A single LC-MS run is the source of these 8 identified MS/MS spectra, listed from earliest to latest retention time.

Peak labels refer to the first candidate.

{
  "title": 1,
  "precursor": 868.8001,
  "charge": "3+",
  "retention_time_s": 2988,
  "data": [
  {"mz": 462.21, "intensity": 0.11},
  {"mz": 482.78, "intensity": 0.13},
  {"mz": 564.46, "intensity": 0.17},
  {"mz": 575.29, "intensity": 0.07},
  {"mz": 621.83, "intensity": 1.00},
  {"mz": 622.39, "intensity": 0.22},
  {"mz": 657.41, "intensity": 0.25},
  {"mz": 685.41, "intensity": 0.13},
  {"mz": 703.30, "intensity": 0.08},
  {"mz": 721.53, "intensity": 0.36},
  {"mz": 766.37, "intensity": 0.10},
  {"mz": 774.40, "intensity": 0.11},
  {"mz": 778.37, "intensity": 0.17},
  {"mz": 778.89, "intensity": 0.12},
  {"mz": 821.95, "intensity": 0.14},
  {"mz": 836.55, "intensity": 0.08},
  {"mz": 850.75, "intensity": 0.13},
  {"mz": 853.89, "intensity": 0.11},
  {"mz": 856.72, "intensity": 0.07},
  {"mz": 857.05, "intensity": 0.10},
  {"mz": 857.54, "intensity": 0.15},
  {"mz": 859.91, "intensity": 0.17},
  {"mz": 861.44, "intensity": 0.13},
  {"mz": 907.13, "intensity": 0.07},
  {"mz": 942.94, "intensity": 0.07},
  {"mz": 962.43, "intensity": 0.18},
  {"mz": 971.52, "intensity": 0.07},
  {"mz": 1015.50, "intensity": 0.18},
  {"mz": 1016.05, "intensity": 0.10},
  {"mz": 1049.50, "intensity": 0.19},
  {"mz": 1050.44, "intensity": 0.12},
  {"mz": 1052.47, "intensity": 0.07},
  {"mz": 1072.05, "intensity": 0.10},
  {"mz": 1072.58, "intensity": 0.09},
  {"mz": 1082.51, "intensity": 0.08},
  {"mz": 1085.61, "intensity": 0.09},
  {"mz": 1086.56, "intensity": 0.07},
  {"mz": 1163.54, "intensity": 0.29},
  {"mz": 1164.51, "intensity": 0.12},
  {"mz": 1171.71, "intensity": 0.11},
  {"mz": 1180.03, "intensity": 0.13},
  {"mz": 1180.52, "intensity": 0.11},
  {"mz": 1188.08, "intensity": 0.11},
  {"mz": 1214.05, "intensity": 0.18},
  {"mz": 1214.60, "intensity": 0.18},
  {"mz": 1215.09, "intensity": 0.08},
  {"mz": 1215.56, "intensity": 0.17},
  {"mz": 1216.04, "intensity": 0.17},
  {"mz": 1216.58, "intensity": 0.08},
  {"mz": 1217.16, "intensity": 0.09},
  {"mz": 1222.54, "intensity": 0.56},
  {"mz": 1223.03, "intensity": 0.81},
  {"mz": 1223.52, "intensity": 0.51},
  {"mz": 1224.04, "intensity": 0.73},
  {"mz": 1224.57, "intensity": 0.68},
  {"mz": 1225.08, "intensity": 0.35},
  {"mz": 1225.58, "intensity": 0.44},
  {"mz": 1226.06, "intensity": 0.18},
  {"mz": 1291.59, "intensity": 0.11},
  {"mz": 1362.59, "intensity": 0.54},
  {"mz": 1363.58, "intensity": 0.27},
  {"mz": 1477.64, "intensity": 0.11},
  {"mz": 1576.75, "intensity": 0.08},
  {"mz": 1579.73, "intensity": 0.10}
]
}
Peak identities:
462.21 y4
575.29 y5 +I
703.30 y6 +Q
774.40 y7 +A
861.44 y8 +S
962.43 y9 +T
1049.50 y10 +S
1163.54 y11 +N
1291.59 y12 +Q
1362.59 y13 +A
1477.64 y14 +D
836.55 b2 +(tmtpro)-K(tmtpro)V
482.78 b3 2+ +Q
564.46 b4 2+ +Y
621.83 b5 2+ +D
657.41 b6 2+ +A
721.53 b7 2+ +Q
778.37 b8 2+ +N
821.95 b9 2+ +S
1015.50 b13 2+
1072.05 b14 2+ +I
1180.03 b16 2+ +SE
1216.04 b17 2+ +A
685.41 y6-H2O
1224.57 b5-H2O
907.13 b11-H2O 2+
1050.44 y10 13C
1164.51 y11 13C
1363.58 y13 13C
Candidate: (tmtpro)-K(tmtpro)VQYDAQNSTSAQISEAR
Chance of being right: 99%

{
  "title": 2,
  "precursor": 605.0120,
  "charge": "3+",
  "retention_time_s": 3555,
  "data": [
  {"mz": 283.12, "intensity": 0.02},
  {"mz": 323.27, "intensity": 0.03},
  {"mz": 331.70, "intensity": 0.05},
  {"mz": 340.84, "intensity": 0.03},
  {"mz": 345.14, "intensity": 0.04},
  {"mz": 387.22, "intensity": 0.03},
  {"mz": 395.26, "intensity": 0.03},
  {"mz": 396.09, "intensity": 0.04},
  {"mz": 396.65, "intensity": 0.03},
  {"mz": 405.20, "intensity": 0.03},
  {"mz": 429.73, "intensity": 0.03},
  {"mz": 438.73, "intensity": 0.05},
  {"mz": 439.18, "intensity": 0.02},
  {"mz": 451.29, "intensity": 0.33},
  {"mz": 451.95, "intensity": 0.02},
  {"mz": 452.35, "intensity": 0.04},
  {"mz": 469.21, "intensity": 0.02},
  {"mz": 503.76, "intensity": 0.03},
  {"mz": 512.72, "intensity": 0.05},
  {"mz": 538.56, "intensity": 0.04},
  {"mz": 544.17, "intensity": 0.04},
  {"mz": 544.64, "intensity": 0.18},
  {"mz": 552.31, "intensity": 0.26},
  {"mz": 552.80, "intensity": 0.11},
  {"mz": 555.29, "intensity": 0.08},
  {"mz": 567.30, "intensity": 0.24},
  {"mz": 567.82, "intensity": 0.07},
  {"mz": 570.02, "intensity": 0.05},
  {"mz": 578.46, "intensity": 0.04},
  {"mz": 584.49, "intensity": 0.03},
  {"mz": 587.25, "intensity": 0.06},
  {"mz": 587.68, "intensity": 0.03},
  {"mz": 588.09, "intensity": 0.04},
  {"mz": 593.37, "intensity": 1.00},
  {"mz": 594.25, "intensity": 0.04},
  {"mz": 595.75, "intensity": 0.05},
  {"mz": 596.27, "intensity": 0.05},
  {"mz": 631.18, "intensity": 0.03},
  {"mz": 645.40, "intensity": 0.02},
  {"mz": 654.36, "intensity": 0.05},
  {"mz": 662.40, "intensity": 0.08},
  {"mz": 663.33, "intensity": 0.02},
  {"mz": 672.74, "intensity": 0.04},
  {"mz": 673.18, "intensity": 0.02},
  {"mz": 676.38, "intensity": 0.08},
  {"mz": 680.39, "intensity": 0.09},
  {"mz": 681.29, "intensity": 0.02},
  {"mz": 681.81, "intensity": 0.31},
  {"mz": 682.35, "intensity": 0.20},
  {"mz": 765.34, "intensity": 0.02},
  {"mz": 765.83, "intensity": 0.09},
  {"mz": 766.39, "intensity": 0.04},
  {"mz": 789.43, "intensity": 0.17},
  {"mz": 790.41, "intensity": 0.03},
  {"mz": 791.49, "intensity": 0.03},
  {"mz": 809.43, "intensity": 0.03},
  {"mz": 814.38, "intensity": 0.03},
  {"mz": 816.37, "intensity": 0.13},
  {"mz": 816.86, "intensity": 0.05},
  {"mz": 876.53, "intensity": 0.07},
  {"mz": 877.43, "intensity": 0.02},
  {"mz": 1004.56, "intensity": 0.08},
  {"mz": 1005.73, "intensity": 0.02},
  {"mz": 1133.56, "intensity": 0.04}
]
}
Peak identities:
451.29 y1 +K(tmtpro)
552.31 y2 +T
680.39 y3 +Q
809.43 y4 +E
469.21 y5 2+ +Q
676.38 b3 +(tmtpro)-ELE
789.43 b4 +I
876.53 b5 +S
438.73 b5 2+
1004.56 b6 +Q
1133.56 b7 +E
567.30 b7 2+
681.81 b9 2+ +QT
662.40 y3-H2O
663.33 y3-H2O 13C
681.29 y3 13C
790.41 b4 13C
877.43 b5 13C
1005.73 b6 13C
Candidate: (tmtpro)-ELEISQEQTK(tmtpro)
Chance of being right: 99%

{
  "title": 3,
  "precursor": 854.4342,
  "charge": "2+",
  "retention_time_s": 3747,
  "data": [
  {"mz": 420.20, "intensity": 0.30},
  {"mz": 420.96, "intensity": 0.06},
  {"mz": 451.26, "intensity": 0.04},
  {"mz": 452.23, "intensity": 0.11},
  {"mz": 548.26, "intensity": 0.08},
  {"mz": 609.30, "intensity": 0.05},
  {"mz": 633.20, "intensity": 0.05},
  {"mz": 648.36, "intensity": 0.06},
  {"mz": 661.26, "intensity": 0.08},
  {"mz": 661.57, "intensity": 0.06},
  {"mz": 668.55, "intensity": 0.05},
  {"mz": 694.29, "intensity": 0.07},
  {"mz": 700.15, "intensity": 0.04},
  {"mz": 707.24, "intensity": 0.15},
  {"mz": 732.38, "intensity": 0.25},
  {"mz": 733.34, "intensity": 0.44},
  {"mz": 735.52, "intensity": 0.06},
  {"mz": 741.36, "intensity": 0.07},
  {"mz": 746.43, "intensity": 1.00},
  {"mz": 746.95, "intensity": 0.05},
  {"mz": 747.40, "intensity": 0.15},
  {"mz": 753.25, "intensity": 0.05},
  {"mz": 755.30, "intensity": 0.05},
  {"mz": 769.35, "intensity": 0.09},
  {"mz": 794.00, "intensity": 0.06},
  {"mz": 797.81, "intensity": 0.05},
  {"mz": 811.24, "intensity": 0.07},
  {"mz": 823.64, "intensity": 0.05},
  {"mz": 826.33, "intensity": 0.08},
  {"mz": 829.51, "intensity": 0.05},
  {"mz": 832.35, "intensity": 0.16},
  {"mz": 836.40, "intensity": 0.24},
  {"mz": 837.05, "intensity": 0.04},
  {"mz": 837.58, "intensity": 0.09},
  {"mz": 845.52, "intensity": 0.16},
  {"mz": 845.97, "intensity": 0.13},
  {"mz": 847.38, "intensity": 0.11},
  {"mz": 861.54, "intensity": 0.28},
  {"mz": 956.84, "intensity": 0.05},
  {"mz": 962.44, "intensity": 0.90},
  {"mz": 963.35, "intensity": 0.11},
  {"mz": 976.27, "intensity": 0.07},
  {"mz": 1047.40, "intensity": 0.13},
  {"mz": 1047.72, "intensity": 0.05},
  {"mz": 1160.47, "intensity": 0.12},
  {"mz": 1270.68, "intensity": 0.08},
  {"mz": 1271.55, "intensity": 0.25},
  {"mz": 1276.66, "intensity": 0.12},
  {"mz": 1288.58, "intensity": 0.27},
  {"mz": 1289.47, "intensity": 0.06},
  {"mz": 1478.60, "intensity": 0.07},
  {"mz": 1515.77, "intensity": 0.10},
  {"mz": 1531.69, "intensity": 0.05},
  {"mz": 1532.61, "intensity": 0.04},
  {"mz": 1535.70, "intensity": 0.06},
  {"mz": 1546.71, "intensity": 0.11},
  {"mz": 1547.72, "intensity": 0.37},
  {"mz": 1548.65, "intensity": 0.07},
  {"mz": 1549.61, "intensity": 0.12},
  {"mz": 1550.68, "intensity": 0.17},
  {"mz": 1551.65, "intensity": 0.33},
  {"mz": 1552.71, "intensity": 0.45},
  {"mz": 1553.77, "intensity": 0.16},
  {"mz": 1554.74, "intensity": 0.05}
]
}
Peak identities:
746.43 y6
861.54 y7 +D
976.27 y8 +D
1047.40 y9 +A
1160.47 y10 +L
1288.58 y11 +Q
420.20 b1 +(tmtpro)-D
548.26 b2 +Q
661.26 b3 +L
732.38 b4 +A
847.38 b5 +D
962.44 b6 +D
1276.66 b8 +WQ
1270.68 y11-H2O
1271.55 y11-NH3
829.51 b5-H2O
1515.77 b11-H2O
845.52 precursor-H2O 2+
963.35 b6 13C
1289.47 y11 13C
Candidate: (tmtpro)-DQLADDWQGTVR
Chance of being right: 99%

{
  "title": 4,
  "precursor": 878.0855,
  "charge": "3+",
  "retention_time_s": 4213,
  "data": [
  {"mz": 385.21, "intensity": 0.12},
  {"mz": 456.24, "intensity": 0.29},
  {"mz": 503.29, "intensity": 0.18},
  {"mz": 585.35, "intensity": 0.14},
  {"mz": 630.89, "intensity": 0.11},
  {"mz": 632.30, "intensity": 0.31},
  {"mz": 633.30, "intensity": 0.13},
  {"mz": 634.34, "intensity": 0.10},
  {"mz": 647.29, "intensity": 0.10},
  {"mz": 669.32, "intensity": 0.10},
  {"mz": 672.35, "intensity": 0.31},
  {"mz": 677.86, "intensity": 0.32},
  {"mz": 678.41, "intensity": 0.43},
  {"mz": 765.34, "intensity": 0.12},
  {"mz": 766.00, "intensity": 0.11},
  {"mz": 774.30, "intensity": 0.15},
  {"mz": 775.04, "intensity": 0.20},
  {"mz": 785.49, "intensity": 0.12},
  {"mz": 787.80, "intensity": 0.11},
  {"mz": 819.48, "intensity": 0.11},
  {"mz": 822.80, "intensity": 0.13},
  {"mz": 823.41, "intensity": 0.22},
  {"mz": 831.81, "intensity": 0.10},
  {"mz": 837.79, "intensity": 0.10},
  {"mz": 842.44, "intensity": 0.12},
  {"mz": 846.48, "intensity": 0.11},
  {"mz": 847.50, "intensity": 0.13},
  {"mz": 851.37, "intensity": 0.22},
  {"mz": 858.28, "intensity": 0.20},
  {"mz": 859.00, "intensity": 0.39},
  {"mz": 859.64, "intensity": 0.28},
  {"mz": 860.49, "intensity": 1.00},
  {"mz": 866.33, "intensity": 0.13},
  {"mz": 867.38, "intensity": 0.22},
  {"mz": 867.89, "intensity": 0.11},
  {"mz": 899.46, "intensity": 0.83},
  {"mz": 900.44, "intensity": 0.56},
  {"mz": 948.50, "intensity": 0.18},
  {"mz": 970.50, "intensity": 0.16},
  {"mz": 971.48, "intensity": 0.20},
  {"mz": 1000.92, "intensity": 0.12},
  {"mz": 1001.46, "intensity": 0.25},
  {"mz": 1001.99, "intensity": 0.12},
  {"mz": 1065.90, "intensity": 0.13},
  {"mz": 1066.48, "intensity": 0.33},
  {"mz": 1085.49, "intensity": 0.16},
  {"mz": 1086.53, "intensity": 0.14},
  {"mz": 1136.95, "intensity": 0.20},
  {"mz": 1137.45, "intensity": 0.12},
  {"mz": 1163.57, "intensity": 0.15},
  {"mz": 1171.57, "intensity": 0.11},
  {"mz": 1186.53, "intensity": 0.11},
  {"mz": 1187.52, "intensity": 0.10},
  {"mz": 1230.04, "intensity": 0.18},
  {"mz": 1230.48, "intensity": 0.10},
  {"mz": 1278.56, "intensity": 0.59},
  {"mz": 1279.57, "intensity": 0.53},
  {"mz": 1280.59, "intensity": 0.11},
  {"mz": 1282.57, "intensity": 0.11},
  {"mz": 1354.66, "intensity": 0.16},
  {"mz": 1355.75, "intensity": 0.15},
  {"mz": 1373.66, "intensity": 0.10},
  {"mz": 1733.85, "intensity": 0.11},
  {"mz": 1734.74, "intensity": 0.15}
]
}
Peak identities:
503.29 y4
632.30 y5 +E
899.46 y8 +PGL
970.50 y9 +A
1085.49 y10 +D
1186.53 y11 +T
1354.66 y13 +PA
677.86 y13 2+
819.48 b5
948.50 b6 +E
1163.57 b8 +NT
1278.56 b9 +D
774.30 b12 2+ +PAT
831.81 b13 2+ +D
1733.85 b14 +A
867.38 b14 2+
1001.46 b17 2+ +PGL
1230.04 b21 2+
765.34 b12-H2O 2+
633.30 y5 13C
900.44 y8 13C
1086.53 y10 13C
1187.52 y11 13C
1279.57 b9 13C
1355.75 y13 13C
Candidate: (tmtpro)-AEEQGENTDPATDAPGLEAAWR
Chance of being right: 99%

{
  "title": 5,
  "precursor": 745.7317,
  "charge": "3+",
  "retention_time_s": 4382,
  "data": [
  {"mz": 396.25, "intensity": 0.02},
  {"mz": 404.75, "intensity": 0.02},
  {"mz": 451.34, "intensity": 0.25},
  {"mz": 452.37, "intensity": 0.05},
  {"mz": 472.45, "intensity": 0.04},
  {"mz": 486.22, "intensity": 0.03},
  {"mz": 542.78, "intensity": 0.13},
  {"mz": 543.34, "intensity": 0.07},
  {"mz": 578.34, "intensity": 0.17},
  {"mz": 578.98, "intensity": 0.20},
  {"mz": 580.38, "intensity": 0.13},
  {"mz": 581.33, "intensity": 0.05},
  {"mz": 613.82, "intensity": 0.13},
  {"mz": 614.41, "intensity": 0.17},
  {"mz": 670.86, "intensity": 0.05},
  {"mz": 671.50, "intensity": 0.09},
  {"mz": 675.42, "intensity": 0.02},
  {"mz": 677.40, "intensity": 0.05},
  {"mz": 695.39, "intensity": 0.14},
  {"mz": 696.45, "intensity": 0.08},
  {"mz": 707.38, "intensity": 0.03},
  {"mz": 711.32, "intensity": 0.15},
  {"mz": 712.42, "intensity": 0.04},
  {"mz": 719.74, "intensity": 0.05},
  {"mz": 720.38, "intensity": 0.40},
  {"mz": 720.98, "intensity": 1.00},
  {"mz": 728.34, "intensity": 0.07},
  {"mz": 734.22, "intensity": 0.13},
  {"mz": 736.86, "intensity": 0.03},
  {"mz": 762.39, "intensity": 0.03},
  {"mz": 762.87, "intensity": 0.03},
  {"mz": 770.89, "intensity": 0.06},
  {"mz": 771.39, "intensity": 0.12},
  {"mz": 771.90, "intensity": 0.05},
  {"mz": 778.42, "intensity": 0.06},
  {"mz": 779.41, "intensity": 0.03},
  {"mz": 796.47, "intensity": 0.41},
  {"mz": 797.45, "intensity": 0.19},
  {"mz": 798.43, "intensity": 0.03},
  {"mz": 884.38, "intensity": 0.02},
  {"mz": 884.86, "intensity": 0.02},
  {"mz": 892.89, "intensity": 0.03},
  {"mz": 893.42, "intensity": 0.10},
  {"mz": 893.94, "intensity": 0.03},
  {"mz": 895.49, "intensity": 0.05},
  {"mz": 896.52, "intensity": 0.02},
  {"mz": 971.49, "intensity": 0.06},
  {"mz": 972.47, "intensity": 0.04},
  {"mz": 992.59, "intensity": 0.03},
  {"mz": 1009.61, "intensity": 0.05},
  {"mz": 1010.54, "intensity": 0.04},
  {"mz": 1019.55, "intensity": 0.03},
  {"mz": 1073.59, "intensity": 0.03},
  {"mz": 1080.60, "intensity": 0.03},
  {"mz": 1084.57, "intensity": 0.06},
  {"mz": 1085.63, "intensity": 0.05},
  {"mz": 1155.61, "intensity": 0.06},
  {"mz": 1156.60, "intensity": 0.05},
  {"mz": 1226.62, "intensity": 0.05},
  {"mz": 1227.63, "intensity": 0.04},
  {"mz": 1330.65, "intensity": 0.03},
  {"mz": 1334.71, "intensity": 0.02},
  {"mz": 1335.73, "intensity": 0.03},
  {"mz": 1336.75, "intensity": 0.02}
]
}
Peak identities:
451.34 y1 +K(tmtpro)
580.38 y2 +E
695.39 y3 +D
796.47 y4 +T
895.49 y5 +V
1009.61 y6 +N
1080.60 y7 +A
711.32 b4
971.49 b6 +PY
1084.57 b7 +L
542.78 b7 2+
1155.61 b8 +A
578.34 b8 2+
1226.62 b9 +A
613.82 b9 2+
670.86 b10 2+ +N
720.38 b11 2+ +V
771.39 b12 2+ +T
677.40 y3-H2O
778.42 y4-H2O
452.37 y1 13C
581.33 y2 13C
696.45 y3 13C
712.42 b4 13C
797.45 y4 13C
896.52 y5 13C
972.47 b6 13C
1010.54 y6 13C
1085.63 b7 13C
1156.60 b8 13C
1227.63 b9 13C
Candidate: (tmtpro)-GADYPYLAANVTDEK(tmtpro)
Chance of being right: 99%

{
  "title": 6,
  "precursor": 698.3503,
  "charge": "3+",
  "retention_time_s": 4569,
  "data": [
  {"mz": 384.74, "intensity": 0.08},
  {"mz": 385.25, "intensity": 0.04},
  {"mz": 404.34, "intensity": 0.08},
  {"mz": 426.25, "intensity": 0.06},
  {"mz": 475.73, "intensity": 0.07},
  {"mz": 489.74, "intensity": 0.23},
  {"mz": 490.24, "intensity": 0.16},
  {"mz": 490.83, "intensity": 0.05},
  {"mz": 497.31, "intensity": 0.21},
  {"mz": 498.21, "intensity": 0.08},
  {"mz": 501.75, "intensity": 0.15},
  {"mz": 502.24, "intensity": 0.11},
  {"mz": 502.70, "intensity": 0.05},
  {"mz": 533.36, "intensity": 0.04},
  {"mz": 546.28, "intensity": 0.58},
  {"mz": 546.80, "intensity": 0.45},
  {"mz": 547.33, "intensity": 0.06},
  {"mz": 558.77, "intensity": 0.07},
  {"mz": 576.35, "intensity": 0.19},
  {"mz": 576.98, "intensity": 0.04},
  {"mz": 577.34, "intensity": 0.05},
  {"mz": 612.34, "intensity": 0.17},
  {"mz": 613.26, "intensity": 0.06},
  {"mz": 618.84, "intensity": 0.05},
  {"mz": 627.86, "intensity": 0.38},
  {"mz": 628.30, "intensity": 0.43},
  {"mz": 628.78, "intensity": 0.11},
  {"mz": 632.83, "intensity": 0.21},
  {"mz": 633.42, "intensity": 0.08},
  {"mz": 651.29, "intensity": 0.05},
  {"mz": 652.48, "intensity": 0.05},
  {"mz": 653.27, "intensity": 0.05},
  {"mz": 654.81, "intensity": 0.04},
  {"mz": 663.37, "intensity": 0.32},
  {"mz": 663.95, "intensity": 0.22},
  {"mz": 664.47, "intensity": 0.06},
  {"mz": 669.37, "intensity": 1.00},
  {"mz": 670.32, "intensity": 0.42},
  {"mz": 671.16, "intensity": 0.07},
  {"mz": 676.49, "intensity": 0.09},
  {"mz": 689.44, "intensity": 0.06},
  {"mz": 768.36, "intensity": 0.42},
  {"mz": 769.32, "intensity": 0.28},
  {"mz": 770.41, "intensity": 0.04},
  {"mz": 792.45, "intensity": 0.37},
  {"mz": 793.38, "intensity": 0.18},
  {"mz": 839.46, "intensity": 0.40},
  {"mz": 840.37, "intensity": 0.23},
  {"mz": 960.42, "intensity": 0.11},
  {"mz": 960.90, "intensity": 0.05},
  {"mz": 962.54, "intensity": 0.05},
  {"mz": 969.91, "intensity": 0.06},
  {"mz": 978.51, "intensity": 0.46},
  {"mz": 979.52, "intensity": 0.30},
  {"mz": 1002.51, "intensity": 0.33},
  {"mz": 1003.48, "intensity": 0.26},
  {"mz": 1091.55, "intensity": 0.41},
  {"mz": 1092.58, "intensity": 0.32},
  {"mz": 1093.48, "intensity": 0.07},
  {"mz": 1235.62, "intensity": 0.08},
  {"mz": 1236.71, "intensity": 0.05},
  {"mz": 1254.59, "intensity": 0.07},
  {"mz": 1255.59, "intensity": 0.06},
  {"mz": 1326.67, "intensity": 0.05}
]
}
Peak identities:
426.25 y3 +NHR
497.31 y4 +A
612.34 y5 +D
669.37 y6 +G
768.36 y7 +V
384.74 y7 2+
839.46 y8 +A
1002.51 y9 +Y
501.75 y9 2+
404.34 b1 +(tmtpro)-V
533.36 b2 +E
792.45 b5 +GSD
978.51 b6 +W
489.74 b6 2+
1091.55 b7 +L
1254.59 b8 +Y
628.30 b8 2+
663.37 b9 2+ +A
618.84 b8-H2O 2+
960.42 b15 2+ or b6-H2O
498.21 y4 13C
613.26 y5 13C
670.32 y6 13C
793.38 b5 13C
840.37 y8 13C
979.52 b6 13C
1003.48 y9 13C
1092.58 b7 13C
1255.59 b8 13C
Candidate: (tmtpro)-VEGSDWLYAVGDANHR
Chance of being right: 99%

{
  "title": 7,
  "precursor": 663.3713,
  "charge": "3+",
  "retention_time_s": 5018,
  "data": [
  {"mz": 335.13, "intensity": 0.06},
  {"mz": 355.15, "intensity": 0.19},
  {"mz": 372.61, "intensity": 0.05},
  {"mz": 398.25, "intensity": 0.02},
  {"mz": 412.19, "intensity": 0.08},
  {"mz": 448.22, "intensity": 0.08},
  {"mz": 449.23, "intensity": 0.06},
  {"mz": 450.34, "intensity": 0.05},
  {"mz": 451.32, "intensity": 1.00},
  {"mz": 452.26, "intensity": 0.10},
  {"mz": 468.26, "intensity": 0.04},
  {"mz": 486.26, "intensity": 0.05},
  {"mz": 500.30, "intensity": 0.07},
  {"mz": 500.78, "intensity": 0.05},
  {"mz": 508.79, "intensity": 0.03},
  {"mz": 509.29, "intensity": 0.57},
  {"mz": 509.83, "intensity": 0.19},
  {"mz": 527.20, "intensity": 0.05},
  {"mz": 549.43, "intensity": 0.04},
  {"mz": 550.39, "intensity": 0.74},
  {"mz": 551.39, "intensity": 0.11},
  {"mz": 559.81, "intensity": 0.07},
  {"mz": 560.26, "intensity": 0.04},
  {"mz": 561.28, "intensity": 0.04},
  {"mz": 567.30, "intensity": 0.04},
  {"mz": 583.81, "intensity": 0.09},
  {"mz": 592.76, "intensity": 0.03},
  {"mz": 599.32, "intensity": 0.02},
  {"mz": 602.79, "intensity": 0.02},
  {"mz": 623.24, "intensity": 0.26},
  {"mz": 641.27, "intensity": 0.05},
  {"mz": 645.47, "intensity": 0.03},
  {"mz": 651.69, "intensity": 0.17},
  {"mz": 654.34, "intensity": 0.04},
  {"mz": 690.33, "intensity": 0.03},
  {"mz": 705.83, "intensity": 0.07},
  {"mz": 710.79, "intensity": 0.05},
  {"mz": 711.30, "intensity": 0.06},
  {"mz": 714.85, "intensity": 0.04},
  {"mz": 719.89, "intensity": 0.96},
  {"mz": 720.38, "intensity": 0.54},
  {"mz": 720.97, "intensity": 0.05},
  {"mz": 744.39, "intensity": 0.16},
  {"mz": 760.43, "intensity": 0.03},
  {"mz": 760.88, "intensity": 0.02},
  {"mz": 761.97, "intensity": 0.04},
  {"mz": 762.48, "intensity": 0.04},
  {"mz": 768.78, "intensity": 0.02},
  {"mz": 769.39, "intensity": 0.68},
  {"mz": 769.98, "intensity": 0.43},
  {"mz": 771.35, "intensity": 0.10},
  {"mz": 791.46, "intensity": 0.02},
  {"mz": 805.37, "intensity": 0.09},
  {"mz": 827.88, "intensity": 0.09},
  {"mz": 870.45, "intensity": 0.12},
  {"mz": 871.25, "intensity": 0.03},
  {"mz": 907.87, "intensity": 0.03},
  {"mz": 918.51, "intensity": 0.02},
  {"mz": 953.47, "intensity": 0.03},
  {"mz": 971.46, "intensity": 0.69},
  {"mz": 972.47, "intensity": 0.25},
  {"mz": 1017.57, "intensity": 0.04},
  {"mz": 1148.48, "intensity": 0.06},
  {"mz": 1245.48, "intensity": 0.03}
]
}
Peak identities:
451.32 y1 +K(tmtpro)
550.39 y2 +V
791.46 y4 +QL
1017.57 y6 +PE
509.29 y6 2+
559.81 y7 2+ +T
468.26 b1 +(tmtpro)-Y
870.45 b4 +DTW
971.46 b5 +T
486.26 b5 2+
599.32 b7 2+ +PE
719.89 b9 2+ +QL
769.39 b10 2+ +V
645.47 y3-H2O
953.47 b5-H2O
452.26 y1 13C
551.39 y2 13C
871.25 b4 13C
972.47 b5 13C
Candidate: (tmtpro)-YDTWTPEQLVK(tmtpro)
Chance of being right: 99%

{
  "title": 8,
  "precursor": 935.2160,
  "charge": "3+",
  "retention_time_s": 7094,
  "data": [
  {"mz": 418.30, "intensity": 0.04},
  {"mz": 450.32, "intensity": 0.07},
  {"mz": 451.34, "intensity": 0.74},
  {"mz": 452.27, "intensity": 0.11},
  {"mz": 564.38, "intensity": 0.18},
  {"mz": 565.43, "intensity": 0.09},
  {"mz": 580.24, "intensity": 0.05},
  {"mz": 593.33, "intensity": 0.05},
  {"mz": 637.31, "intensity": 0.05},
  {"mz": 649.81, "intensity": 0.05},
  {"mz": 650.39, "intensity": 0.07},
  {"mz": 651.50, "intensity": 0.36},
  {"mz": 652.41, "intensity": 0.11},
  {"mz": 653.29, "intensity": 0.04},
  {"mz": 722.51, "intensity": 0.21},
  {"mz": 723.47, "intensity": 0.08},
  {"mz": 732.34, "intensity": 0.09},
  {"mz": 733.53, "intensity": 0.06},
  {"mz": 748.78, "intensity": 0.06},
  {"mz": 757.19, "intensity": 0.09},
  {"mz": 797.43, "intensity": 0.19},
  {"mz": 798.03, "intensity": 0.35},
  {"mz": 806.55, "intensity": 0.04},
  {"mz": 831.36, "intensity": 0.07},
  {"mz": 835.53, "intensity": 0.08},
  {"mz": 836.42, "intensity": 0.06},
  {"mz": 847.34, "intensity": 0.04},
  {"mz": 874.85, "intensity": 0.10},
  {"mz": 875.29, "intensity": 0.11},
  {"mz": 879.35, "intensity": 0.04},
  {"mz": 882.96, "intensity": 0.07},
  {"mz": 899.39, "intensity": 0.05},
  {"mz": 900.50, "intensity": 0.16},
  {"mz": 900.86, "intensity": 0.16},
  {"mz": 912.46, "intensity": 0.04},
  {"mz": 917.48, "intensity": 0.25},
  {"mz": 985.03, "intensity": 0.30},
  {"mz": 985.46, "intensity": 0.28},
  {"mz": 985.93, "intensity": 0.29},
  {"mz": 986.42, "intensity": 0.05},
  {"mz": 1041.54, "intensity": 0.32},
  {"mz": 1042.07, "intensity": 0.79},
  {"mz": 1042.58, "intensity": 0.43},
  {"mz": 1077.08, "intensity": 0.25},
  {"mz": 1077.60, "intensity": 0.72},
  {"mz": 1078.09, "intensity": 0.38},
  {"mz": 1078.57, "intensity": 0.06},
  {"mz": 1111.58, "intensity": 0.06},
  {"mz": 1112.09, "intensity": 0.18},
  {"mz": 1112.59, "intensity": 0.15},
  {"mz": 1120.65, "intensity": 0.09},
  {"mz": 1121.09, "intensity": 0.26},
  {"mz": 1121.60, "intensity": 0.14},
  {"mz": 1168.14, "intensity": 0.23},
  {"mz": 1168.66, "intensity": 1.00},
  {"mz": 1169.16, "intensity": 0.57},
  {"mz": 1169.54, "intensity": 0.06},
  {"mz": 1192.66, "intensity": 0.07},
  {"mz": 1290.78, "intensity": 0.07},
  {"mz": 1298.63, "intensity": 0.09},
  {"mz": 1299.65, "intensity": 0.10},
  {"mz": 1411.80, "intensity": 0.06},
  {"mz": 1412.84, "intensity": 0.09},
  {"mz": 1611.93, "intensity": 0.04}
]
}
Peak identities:
451.34 y1 +K(tmtpro)
564.38 y2 +I
651.50 y3 +S
722.51 y4 +A
835.53 y5 +I
1192.66 y8 +EDI
418.30 b1 +(tmtpro)-L
732.34 b5
1298.63 b11
649.81 b11 2+
1411.80 b12 +L
757.19 b13 2+ +T
1611.93 b14 +V
806.55 b14 2+
985.03 b17 2+ +EDI
1042.07 b18 2+ +I
1077.60 b19 2+ +A
797.43 b14-H2O 2+
1168.14 b21-H2O 2+
1120.65 b20 2+ or y19-H2O 2+
452.27 y1 13C
565.43 y2 13C
652.41 y3 13C
723.47 y4 13C
836.42 y5 13C
Candidate: (tmtpro)-LGADAPLDAGILTVEDIIASIK(tmtpro)
Chance of being right: 90%

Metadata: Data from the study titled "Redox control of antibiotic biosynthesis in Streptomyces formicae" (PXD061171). The sample comes from Streptomyces formicae. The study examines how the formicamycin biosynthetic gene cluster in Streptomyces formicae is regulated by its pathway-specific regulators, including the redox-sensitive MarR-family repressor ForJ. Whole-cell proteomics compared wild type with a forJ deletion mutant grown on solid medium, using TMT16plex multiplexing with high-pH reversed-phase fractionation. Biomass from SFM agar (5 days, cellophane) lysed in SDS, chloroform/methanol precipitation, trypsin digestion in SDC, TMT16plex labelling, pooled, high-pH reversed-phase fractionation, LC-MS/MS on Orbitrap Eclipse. Digest: trypsin. Spectra were recorded on Orbitrap Eclipse using CID fragmentation. Fragment tolerance: 0.5 m/z.